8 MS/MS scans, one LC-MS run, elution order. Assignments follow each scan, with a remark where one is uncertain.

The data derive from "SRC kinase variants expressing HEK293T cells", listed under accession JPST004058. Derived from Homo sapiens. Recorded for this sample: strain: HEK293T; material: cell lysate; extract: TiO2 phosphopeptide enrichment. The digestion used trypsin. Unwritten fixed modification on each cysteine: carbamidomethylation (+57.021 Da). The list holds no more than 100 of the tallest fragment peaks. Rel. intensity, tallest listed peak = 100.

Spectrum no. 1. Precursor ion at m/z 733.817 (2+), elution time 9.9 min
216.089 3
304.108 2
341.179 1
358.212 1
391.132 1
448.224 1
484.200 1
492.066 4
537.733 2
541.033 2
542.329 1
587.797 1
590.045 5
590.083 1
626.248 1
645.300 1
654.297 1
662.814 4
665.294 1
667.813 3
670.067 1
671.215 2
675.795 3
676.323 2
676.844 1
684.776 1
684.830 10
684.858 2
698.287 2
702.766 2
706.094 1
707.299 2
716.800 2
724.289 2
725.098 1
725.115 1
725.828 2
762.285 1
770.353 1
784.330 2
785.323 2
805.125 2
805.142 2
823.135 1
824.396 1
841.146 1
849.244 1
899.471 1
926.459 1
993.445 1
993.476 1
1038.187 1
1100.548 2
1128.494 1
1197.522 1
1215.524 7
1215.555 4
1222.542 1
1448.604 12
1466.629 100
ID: NHSSGTVSATS[Phospho]PNK, 65% or NHSSGTVSAT[Phospho]SPNK, 20%
The doubt is over which residue is modified.
Protein match: HMG box-containing protein 1 (HBP1, O60381)
Taxon: Homo sapiens
Ion assignments for the first candidate:
y3	358.212
y5	626.248
y7	784.330
y11	1128.494
y12	1215.524
b8	770.353
y3-NH3	341.179
y12-H2O	1197.522
b7-H2O	665.294
b13-H3PO4	1222.542
precursor-H3PO4²⁺	684.830
precursor	1466.629

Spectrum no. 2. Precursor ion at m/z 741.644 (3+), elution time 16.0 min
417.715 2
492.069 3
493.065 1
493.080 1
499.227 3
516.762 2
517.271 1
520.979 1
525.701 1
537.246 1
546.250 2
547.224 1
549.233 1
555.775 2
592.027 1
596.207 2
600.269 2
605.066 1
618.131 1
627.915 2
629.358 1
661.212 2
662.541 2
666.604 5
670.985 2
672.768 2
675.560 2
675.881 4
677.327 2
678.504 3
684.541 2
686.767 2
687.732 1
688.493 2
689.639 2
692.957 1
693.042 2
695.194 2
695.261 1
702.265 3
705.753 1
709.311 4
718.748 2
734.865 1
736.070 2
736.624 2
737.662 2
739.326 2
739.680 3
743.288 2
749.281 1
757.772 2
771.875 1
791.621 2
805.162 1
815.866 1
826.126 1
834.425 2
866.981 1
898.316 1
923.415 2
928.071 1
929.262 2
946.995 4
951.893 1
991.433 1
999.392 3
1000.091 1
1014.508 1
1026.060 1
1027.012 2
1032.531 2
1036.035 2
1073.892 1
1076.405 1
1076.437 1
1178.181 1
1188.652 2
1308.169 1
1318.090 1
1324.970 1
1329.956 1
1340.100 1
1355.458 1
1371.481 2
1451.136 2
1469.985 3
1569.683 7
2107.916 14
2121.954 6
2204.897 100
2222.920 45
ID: QPPYS[Phospho]PHHS[Phospho]PTPSPHGSPR, 40% or QPPY[Phospho]SPHHS[Phospho]PTPSPHGSPR, 15%
The doubt is over which residue is modified.
Ion assignments for the first candidate:
y8	834.425
y8²⁺	417.715
y10	1032.531
y10²⁺	516.762
y11²⁺	600.269
y17²⁺	999.392
y17³⁺	666.604
b9²⁺	596.207
b11²⁺	695.261
y10-H2O	1014.508
b9-H3PO4²⁺	547.224
b11-H2O	1371.481
precursor	2222.920

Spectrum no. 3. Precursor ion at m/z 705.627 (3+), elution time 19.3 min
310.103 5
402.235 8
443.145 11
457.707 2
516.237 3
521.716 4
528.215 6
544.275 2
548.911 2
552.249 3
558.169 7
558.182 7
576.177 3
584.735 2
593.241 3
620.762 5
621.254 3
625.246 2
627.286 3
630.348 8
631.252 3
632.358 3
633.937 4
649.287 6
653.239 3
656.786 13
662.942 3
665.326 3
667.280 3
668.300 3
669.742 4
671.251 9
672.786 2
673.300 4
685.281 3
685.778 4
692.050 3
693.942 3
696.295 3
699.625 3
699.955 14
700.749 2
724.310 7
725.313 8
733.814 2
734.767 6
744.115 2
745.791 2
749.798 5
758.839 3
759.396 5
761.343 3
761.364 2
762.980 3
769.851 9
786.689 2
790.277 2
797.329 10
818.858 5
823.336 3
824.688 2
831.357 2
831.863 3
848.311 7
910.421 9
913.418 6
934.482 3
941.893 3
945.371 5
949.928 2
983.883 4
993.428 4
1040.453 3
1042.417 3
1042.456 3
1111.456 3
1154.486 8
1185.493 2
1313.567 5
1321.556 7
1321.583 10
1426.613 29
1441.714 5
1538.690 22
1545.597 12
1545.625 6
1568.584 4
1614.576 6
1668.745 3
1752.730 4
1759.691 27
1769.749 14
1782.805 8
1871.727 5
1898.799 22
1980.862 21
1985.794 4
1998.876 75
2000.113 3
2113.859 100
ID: ESEDDLNKES[Phospho]EEEVGPTK, 99%
Calculated mass: 2113.8576 Da
Protein match: 17S U2 SnRNP complex component HTATSF1 (HTATSF1, O43719)
Taxon: Homo sapiens
Ion assignments:
y4	402.235
y6	630.348
y7	759.396
y9²⁺	528.215
y11²⁺	656.786
y12	1426.613
y15	1769.749
y16	1898.799
y17	1985.794
y17²⁺	993.428
b5	576.177
b13	1614.576
y13-H3PO4	1441.714
y13-H2O²⁺	761.343
y14-H2O²⁺	818.858
y15-NH3	1752.730
b4-H2O	443.145
b5-H2O	558.169
b6-H2O	671.251
b9-H2O	1042.417
b9-H2O²⁺	521.716
b11-H2O²⁺	669.742
b12-NH3²⁺	734.767
b14-H2O²⁺	848.311
precursor-H2O³⁺	699.625
precursor-NH3³⁺	699.955

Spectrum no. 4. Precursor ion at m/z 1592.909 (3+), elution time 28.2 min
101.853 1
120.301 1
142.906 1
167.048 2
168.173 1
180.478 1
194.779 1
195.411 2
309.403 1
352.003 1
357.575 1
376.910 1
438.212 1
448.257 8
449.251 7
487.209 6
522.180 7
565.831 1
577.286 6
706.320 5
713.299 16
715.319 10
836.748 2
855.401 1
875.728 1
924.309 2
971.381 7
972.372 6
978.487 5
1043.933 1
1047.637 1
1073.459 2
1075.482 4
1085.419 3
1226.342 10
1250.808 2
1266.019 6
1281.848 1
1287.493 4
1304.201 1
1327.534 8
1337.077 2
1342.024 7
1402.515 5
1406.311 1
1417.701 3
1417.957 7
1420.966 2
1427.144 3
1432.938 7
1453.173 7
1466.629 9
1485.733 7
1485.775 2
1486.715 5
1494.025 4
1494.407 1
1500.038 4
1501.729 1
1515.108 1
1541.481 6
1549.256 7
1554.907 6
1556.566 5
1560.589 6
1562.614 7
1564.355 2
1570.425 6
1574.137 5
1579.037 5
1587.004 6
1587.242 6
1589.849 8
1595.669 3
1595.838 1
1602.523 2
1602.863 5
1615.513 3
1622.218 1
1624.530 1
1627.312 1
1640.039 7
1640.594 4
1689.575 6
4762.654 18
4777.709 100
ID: VEEEPEEEPEETAEDT[Phospho]TEDTEQDEDEEMDVGT[Phospho]DEEEETAK, 15% or VEEEPEEEPEETAEDTT[Phospho]EDTEQDEDEEMDVGT[Phospho]DEEEETAK, 15% or VEEEPEEEPEETAEDTTEDT[Phospho]EQDEDEEMDVGT[Phospho]DEEEETAK, 15% or VEEEPEEEPEET[Phospho]AEDTTEDTEQDEDEEMDVGT[Phospho]DEEEETAK, 10%
The doubt is over which residue is modified.
Ion assignments for the first candidate:
y5	577.286
y6	706.320
y11	1287.493
y12	1402.515
y27²⁺	1640.039
b4	487.209
b6	713.299
b8	971.381
precursor-NH3³⁺	1587.242

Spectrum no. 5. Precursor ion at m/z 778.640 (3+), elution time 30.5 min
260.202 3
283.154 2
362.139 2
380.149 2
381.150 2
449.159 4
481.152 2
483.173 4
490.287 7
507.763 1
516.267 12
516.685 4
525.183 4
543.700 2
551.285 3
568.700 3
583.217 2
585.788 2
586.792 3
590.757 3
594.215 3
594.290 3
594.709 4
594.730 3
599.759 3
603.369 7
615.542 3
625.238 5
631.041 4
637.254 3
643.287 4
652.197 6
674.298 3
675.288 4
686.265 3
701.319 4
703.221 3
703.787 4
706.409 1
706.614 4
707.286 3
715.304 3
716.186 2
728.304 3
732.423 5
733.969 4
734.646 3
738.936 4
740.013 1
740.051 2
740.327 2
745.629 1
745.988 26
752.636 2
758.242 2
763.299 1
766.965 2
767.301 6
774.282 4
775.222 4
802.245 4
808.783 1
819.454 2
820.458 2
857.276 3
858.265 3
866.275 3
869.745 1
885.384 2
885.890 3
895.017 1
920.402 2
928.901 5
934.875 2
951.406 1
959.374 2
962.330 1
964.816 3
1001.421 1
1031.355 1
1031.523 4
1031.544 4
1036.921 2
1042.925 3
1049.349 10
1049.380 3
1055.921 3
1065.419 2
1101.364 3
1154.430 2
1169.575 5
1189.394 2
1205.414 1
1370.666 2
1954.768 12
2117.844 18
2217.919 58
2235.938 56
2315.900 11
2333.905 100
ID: DTYSDRS[Phospho]GSSS[Phospho]PDSEITELK, 75% or DTYS[Phospho]DRSGSSS[Phospho]PDSEITELK, 15%
The doubt is over which residue is modified.
Protein match: CTP synthase 1 (CTPS1, P17812)
Taxon: Homo sapiens
Ion assignments for the first candidate:
y2	260.202
y4	490.287
y5	603.369
y6	732.423
y7	819.454
y9	1031.523
y9²⁺	516.267
y10²⁺	599.759
y11²⁺	643.287
y13²⁺	715.304
y17	1954.768
y18	2117.844
y18³⁺	706.614
b3	380.149
b8	962.330
b9	1049.349
b9²⁺	525.183
b10²⁺	568.700
b11²⁺	652.197
b13²⁺	758.242
b15²⁺	866.275
y9-NH3²⁺	507.763
y10-H2O²⁺	590.757
y11-H3PO4²⁺	594.290
y16-H3PO4²⁺	885.384
y17-H3PO4²⁺	928.901
b3-H2O	362.139
b4-H2O	449.159
b9-H2O	1031.355
b11-H3PO4	1205.414
b15-H2O²⁺	857.276
b17-NH3²⁺	964.816
precursor-H3PO4³⁺	745.988
precursor	2333.905
y16-H3PO4²⁺ M+1	885.890

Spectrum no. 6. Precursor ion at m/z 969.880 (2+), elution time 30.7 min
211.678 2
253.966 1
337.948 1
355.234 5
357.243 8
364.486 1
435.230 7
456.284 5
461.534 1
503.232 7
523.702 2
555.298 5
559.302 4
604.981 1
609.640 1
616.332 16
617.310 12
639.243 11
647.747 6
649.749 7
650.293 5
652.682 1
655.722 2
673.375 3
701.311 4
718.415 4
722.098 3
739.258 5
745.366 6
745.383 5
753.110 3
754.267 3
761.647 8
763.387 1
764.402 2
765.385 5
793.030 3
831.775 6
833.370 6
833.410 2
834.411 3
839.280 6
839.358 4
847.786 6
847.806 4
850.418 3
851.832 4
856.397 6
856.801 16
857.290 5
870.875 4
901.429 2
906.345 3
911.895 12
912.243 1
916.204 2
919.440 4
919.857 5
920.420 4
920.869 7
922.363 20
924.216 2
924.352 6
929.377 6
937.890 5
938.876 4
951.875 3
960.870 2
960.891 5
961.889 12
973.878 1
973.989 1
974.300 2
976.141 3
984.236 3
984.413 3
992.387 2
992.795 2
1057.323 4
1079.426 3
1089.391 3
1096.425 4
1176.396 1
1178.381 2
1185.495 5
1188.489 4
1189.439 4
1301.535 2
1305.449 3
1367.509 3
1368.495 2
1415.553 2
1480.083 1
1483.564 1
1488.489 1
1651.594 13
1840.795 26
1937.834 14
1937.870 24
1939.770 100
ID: LLQTCFSS[Phospho]PADDSM[Oxidation]DR, 95%
Calculated mass: 1937.7536 Da
Protein match: Hsp70-binding protein 1 (HSPBP1, Q9NZL4)
Taxon: Homo sapiens
Ion assignments:
y5	639.243
y6	754.267
y8	922.363
y10	1176.396
y14²⁺	856.801
b3	355.234
b4	456.284
b6	763.387
b7	850.418
b10	1185.495
b12	1415.553
y11-H2O	1305.449
y14-H2O²⁺	847.786
b6-H2O	745.366
b8-H3PO4	919.440
precursor-CH4SO²⁺	937.890
precursor-H2O²⁺	960.870

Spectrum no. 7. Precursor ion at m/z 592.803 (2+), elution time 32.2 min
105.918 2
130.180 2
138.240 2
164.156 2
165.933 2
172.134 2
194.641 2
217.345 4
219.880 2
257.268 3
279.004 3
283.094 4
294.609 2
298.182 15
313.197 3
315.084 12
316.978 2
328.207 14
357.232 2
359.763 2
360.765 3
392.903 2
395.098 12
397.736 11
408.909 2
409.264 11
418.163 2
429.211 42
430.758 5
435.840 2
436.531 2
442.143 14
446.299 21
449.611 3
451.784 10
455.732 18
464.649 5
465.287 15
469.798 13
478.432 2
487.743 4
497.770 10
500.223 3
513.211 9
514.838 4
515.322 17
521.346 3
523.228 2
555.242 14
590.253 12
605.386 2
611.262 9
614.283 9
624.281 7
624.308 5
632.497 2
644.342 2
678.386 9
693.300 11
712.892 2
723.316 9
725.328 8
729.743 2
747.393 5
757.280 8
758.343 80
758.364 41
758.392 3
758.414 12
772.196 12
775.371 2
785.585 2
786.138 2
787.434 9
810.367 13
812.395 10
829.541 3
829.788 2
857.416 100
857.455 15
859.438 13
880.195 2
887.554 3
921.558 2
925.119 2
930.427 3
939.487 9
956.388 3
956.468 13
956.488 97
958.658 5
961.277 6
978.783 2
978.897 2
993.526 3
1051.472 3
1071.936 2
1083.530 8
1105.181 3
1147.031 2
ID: EVVVY[Phospho]APLSK, 60%
Ion assignments:
y5	515.322
y6	758.343
y7	857.416
y7²⁺	429.211
y8	956.488
b6-H2O	723.316
int. VVY[Phospho]A	513.211

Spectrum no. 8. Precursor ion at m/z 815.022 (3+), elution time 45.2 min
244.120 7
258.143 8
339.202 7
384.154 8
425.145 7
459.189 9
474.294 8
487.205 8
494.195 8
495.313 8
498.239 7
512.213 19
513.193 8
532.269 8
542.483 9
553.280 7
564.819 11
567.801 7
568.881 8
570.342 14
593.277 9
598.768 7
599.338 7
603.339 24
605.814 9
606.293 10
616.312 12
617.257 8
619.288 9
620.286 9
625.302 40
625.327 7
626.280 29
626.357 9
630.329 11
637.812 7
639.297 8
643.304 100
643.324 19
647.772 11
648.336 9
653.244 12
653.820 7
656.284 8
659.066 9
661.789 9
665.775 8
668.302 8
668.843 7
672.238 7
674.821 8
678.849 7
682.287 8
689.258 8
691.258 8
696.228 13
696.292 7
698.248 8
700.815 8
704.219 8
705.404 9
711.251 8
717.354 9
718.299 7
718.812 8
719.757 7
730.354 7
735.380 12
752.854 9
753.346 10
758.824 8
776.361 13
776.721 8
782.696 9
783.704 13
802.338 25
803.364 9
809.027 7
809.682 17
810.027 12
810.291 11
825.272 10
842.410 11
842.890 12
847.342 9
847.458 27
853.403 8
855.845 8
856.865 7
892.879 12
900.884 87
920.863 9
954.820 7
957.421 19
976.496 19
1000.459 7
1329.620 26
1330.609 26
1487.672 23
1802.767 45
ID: EQNSALPTSS[Phospho]QDEELMEVVEK, 45% or EQNSALPTS[Phospho]SQDEELMEVVEK, 45% or EQNSALPT[Phospho]SSQDEELMEVVEK, 5%
The doubt is over which residue is modified.
Protein match: Serine/arginine repetitive matrix protein 2 (SRRM2, Q9UQ35)
Taxon: Homo sapiens
Ion assignments for the first candidate:
y4	474.294
y5	603.339
y7	847.458
y8	976.496
y9²⁺	553.280
y11²⁺	674.821
y15²⁺	900.884
y16²⁺	957.421
b4	459.189
b6	643.304
y2-H2O	258.143
y6-NH3	717.354
y11-H2O	1330.609
y13-H3PO4²⁺	752.854
y14-H3PO4²⁺	803.364
b5-H2O	512.213
b5-NH3	513.193
b6-H2O	625.302
b6-NH3	626.280
precursor-H2O³⁺	809.027
int. DEEL	487.205
int. PTSS[Phospho]QD	696.228